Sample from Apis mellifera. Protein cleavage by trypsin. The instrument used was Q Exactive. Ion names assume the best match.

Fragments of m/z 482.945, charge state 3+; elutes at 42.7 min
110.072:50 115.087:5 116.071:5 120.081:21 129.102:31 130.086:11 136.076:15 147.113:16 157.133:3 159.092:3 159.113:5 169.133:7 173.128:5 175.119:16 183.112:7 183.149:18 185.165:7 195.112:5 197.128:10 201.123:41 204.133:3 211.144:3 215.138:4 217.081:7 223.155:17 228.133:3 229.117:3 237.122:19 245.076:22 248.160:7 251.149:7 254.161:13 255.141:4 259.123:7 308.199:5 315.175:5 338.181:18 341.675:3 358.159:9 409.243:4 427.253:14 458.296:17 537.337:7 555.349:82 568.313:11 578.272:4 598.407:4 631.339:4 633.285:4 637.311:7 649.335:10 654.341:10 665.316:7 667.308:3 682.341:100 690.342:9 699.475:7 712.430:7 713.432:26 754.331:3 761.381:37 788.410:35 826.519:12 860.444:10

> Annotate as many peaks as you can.
y1 at 147.113, y2 at 248.160, y4 at 458.296, y5 at 555.349, b2 at 254.161, b5 at 682.341, b5^2 at 341.675, y1-18 at 129.102, y1-17 at 130.086, y2-17^2 at 116.071, y5-18 at 537.337, b5-17 at 665.316, b6-18 at 761.381, a5 at 654.341, int PIP at 308.199, int PPLT at 409.243, immonium W at 159.092

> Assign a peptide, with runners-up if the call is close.
* RPWQNPIPPLTK (99%)

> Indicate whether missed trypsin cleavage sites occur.
Missed sites: 0.

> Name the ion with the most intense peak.
The ion b5 gives the peak at m/z 682.341; it corresponds to the first 5 residues (RPWQN), charge 1+.

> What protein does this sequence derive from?
Uncharacterized protein C05D11.1 isoform X1 (LOC411714, A0A7M7LR88), residues 261 to 272.

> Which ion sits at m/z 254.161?
The m/z 254.161 peak is b2, meaning the first 2 residues (RP), charge 1+.